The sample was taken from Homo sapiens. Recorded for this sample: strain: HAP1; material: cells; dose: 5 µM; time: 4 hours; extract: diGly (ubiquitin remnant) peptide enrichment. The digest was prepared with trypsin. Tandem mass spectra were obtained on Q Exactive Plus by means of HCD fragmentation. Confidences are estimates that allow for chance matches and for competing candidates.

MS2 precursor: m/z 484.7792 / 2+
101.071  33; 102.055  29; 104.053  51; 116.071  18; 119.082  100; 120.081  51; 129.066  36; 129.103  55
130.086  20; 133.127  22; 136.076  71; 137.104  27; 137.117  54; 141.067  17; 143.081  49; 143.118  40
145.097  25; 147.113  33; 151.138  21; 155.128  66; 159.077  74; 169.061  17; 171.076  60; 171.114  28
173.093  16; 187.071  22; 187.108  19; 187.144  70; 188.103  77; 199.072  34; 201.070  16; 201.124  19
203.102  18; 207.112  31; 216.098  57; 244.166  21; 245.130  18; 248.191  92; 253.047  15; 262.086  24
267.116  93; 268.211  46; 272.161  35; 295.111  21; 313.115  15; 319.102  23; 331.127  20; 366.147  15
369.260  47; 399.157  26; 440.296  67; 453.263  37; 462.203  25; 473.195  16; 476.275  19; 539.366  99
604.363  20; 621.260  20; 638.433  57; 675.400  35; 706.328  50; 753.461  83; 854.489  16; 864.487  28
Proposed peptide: NTDVVATLK[Label:13C(6)15N(2)] (very strong, 99%)
PTMs: a heavy SILAC label on K9; Calculated monoisotopic mass: 967.5430 Da; Mass error: +0.9 ppm; Share of listed intensity explained: 31%; Bonds covered: 7 of 8; Residues the ladder does not order: N1-T2
Explained peaks: 137.117 y1-18 | 155.128 y1 | 188.103 a2 | 199.072 b2-17 | 216.098 b2 | 268.211 y2 | 272.161 internal-VAT | 313.115 b3-18 | 331.127 b3 | 369.260 y3 | 440.296 y4 | 539.366 y5 | 638.433 y6 | 753.461 y7